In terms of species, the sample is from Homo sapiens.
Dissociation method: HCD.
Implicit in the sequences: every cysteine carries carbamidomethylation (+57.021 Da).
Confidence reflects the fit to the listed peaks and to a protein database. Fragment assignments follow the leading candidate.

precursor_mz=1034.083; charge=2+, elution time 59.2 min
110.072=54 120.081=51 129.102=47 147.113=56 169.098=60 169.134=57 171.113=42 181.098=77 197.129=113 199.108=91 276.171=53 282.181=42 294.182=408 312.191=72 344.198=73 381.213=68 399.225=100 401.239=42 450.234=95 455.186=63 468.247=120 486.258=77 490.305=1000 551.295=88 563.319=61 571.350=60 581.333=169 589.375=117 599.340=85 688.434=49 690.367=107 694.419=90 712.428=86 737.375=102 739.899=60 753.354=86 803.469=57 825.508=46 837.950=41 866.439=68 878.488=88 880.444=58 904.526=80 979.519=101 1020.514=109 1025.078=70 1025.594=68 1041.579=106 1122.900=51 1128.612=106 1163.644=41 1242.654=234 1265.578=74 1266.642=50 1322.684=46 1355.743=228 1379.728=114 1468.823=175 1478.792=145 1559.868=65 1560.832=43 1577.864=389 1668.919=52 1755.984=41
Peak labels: 490.305 -> y4, 294.182 -> y2, 1577.864 -> b15, 1242.654 -> y11, 1355.743 -> y12, 1468.823 -> y13, 581.333 -> b6-H2O, 1478.792 -> b14, 468.247 -> b5-H2O, 589.375 -> y5, 1379.728 -> b13, 197.129 -> int. VP, 690.367 -> b13^2+, 1041.579 -> y9, 1128.612 -> y10, 399.225 -> b4, 199.108 -> b2, 694.419 -> b7-H2O, 878.488 -> y16^2+, 712.428 -> b7, 599.340 -> b6, 904.526 -> y8, 486.258 -> b5, 181.098 -> b2-H2O, 344.198 -> int. PVF, 312.191 -> b3, 1025.078 -> prec-H2O^2+, 381.213 -> b4-H2O, 1559.868 -> b15-H2O, 739.899 -> b14^2+, 571.350 -> a6, 803.469 -> y7, 169.134 -> int. VP-CO, 147.113 -> y1, 110.072 -> H immonium, 276.171 -> y2-H2O, 1668.919 -> y15, 120.081 -> F immonium, 688.434 -> y6, 129.102 -> y1-H2O, 825.508 -> b8, 1560.832 -> b15-NH3, 401.239 -> int. LSSI, 171.113 -> a2, 1163.644 -> b11, 837.950 -> b16^2+, 1755.984 -> y16
Peptide candidates:
1. PTLSSILLNSHTDVVPVFK	0.99
Molecular formula: C95H155N23O28
Intensity explained: 82%
Bonds covered: 17 of 18
Protein's organism: Homo sapiens
Observed mass: 2066.151 Da